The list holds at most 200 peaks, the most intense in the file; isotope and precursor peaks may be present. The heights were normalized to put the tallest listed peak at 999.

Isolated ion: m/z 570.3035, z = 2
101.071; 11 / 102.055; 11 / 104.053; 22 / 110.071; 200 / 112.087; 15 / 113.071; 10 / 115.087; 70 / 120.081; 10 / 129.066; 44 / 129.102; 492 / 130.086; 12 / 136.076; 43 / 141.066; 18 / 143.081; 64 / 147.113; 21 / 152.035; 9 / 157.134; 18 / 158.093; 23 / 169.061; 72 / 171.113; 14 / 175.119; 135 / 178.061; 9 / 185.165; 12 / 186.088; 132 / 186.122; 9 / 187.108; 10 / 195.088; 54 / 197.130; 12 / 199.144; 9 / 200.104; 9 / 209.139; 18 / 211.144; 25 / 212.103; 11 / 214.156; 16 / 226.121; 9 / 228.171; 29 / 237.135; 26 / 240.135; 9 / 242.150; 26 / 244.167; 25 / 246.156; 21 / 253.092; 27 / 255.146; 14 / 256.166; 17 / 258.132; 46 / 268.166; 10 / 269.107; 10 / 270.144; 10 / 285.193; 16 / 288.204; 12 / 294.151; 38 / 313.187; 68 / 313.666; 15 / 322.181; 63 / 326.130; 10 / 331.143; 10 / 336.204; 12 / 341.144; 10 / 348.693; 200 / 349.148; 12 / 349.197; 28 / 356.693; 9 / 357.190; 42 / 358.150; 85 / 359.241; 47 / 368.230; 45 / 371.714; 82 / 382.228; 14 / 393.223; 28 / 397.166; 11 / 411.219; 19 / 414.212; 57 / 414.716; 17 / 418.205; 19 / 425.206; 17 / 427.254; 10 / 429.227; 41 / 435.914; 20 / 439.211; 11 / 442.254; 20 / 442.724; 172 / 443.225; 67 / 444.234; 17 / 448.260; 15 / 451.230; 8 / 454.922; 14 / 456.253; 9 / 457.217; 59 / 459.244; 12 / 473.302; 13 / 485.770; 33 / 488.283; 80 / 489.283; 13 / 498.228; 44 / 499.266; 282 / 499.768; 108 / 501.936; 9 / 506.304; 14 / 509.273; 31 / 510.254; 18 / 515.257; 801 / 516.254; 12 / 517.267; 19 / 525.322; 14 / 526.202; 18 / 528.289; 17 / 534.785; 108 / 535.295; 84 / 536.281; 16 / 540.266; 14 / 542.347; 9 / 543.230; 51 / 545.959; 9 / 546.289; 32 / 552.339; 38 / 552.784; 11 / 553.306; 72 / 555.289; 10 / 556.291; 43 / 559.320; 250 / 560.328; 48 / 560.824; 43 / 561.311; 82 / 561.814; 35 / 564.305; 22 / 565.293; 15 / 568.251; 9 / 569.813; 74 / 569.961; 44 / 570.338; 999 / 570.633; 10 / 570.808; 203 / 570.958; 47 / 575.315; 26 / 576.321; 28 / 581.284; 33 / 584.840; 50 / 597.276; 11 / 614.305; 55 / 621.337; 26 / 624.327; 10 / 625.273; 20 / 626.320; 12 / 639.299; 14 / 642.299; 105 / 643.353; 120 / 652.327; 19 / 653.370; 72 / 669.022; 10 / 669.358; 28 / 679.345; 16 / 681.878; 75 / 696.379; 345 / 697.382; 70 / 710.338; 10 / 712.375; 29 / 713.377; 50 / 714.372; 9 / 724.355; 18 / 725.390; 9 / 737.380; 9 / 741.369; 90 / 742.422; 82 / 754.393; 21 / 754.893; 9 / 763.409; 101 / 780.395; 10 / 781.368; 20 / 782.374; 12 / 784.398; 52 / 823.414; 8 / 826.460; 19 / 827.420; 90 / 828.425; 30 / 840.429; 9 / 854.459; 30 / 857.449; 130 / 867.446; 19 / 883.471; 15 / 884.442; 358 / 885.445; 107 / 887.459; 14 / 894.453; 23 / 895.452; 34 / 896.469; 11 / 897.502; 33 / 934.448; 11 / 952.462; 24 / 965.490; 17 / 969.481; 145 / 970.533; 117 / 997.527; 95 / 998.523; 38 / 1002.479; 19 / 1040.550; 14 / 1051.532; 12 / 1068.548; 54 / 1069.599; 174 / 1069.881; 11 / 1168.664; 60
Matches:
#1 AALGMHAELAR (99%)
Mods: none; Formula: C48H82N16O14S; Precursor error: +0.6 ppm; Explained intensity: 33%; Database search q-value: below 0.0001; From protein: Succinate CoA transferase (Amuc_0206, B2UMA1); Location: 475-485; Observed mass: 1138.592 Da; Order not fixed by the main ion series: none
Annotated peaks: y1 175.119; y2 246.156; y3 359.241; y4 488.283; y5 559.320; y6 696.379; y6^2 348.693; y7 827.420; y7^2 414.212; y8 884.442; y8^2 442.724; y9 997.527; y9^2 499.266; y10^2 534.785; b2 143.081; b3 256.166; b4 313.187; b6 581.284; b7 652.327; b8 781.368; b9 894.453; b10 965.490; y1-NH3 158.093; y10-NH3 1051.532; a2 115.087; a3 228.171; a4 285.193; a7 624.327; int(ALG) 242.150; int(GMH) 326.130; int(GMHA) 397.166; int(LGMH) 439.211; int(HAEL) 451.230; imm. E 102.055; imm. M 104.053; imm. H 110.071; imm. R-NH3 112.087; y6^2 13C 349.197; y7^2 13C 414.716; y8^2 13C 443.225; y4 13C 489.283; y9^2 13C 499.768; y5 13C 560.328; y6 13C 697.382; b8 13C 782.374; y7 13C 828.425; y8 13C 885.445; y9 13C 998.523
Further peaks fit a co-eluting peptide: GQYGHVVIDVKPNER/3 at m/z 570.97, with b2 186.088; b3 349.148; y3 418.205; y4 515.257; b5 543.230; b6 642.299; y5 643.353; b7 741.369; y6 742.422; y7 857.449; b9 969.481; y8 970.533; b10 1068.548; y9 1069.599; y10 1168.664

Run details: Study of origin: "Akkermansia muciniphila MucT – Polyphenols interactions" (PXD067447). Organism: Akkermansia muciniphila ATCC BAA-835. Sample details: strain: MucT (ATCC BAA-835); material: cells; medium: basal medium; treatment: vehicle control; time: 21 h. Digestion enzyme: trypsin. How were the spectra acquired? On Orbitrap Exploris 480, using HCD.